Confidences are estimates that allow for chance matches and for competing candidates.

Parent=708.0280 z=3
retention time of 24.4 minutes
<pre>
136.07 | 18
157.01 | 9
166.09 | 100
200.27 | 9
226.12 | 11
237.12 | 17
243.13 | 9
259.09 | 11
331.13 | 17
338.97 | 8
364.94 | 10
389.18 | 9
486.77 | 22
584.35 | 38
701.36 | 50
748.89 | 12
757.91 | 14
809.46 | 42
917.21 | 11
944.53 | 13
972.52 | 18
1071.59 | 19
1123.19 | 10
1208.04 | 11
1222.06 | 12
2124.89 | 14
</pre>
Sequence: TVRNLPQYVSNELLEEAF
Est. probability: 0.90
PTMs: none; Chemical formula: C95H148N24O31; Mass error: -5.7 ppm; Matched intensity: 82%; Bond coverage: 8 of 17; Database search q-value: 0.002; Source protein: Non-POU domain-containing octamer-binding protein (Nono, Q99K48); Organism: Mus musculus; Precursor neutral mass: 2121.062 Da
Annotated peaks: [(136.07, "immonium Y"), (166.09, "y_1"), (226.12, "int(PQ)"), (237.12, "y_2"), (243.13, "int(EL)"), (259.09, "int(EE)"), (331.13, "int(SNE)"), (389.18, "int(PQY)"), (486.77, "b_8(2+)"), (584.35, "b_5"), (701.36, "b_12(2+)"), (748.89, "b_13-H2O(2+)"), (757.91, "b_13(2+)"), (809.46, "b_7"), (944.53, "a_8"), (972.52, "b_8"), (1071.59, "b_9")]

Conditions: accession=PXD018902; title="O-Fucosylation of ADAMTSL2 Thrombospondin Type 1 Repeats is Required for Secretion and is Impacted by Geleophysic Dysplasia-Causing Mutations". Source species: Mus musculus. Proteolysis was carried out with chymotrypsin. Measured on Q Exactive (HCD).